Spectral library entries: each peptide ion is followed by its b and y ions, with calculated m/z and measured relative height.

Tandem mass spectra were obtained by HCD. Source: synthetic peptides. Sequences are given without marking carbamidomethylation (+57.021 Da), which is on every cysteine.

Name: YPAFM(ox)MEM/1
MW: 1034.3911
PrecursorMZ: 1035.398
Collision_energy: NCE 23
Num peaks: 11
261.123 6 b2
332.160 4 b3
410.141 4 y3
479.229 20 b4
557.177 18 y4
626.264 46 b5
704.245 22 y5
757.305 53 b6
775.282 5 y6
872.335 26 y7
886.347 100 b7

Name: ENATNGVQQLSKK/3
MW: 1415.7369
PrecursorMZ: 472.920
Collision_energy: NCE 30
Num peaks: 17
147.113 45 y1
244.093 10 b2
275.208 14 y2
362.240 34 y3
366.224 5 y6 2+
415.758 4 y7 2+
444.269 83 y8 2+
475.324 29 y4
501.291 100 y9 2+
551.814 76 y10 2+
587.333 91 y11 2+
603.382 27 y5
644.354 11 y12 2+
731.441 57 y6
830.509 10 y7
887.531 26 y8
1001.574 11 y9

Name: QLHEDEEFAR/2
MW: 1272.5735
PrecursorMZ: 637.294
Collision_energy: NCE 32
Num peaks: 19
175.119 12 y1
242.150 3 b2
246.156 3 y2
379.209 9 b3
393.224 9 y3
508.251 2 b4
516.723 100 y8 2+
522.267 9 y4
573.265 10 y9 2+
623.278 1 b5
651.310 21 y5
752.321 1 b6
766.337 36 y6
881.364 1 b7
895.379 52 y7
1028.432 1 b8
1032.438 48 y8
1099.469 1 b9
1145.522 1 y9

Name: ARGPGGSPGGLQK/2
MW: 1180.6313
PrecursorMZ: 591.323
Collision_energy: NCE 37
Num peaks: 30
147.113 33 y1
228.146 12 b2
275.171 18 y2
285.167 5 b3
292.151 2 b7 2+
340.677 2 b8 2+
369.188 8 b9 2+
382.220 1 b4
388.255 5 y3
397.699 20 b10 2+
439.241 3 b5
449.243 3 y10 2+
454.241 9 b11 2+
477.754 1 y11 2+
496.263 7 b6
502.298 3 y5
518.270 2 b12 2+
555.804 1 y12 2+
583.295 58 b7
599.351 21 y6
680.347 3 b8
686.383 3 y7
737.369 14 b9
743.405 2 y8
794.390 100 b10
800.426 4 y9
897.479 3 y10
907.474 70 b11
954.500 9 y11
1035.533 29 b12

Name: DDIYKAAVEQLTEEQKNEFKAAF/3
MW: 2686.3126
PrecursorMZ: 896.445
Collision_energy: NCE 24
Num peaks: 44
166.086 26 y1
231.061 14 b2
237.123 11 y2
292.166 39 y5 2+
308.160 15 y3
344.145 100 b3
436.255 33 y4
477.756 12 y8 2+
503.248 10 b9 2+
507.209 36 b4
541.785 14 y9 2+
567.277 28 b10 2+
583.324 24 y5
606.306 10 y10 2+
623.819 25 b11 2+
635.304 10 b5
670.828 6 y11 2+
674.343 15 b12 2+
706.341 28 b6
712.366 8 y6
721.352 15 y12 2+
777.378 30 b7
777.894 6 y13 2+
803.386 13 b14 2+
826.409 32 y7
867.415 6 b15 2+
876.446 46 b8
906.444 26 y15 2+
954.504 15 y8
955.978 28 y16 2+
988.484 13 b17 2+
991.497 47 y17 2+
1005.489 25 b9
1027.016 93 y18 2+
1053.005 38 b18 2+
1082.563 10 y9
1091.063 52 y19 2+
1126.540 39 b19 2+
1133.547 24 b10
1172.595 31 y20 2+
1190.587 22 b20 2+
1246.631 12 b11
1340.648 5 y11
1441.696 7 y12

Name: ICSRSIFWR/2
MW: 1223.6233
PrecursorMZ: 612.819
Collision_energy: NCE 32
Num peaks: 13
175.119 100 y1
274.122 30 b2
361.198 13 y2
476.262 29 y7 2+
508.267 19 y3
517.255 15 b4
525.763 9 b8 2+
556.277 16 y8 2+
621.351 14 y4
708.383 47 y5
717.371 23 b6
864.440 63 b7
1050.519 41 b8

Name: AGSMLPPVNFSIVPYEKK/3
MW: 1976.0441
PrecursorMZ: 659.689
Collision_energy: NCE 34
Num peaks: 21
129.066 4 b2
147.113 12 y1
216.098 18 b3
275.208 15 y2
284.160 7 y4 2+
332.687 3 y5 2+
347.138 8 b4
404.250 3 y3
460.222 5 b5
664.366 39 y5
710.895 6 y12 2+
759.422 100 y13 2+
763.435 7 y6
815.964 3 y14 2+
876.519 3 y7
963.551 7 y8
1110.619 3 y9
1224.662 6 y10
1323.731 2 y11
1420.783 5 y12
1517.836 2 y13

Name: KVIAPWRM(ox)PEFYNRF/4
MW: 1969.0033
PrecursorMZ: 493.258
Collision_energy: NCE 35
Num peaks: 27
166.086 57 y1
206.650 1 b4 2+
228.171 12 b2
255.176 1 b5 2+
284.513 2 b7 3+
300.150 7 y4 2+
322.187 8 y2
333.525 27 b8 3+
341.255 31 b3
348.216 2 b6 2+
373.685 4 y5 2+
408.890 1 b10 3+
412.292 58 b4
426.266 13 b7 2+
436.230 75 y3
499.784 68 b8 2+
509.345 12 b5
520.247 3 y11 3+
548.310 5 b9 2+
599.294 100 y4
612.832 19 b10 2+
638.301 8 y9 2+
686.366 5 b11 2+
731.340 7 y10 2+
746.362 71 y5
779.867 3 y11 2+
875.405 2 y6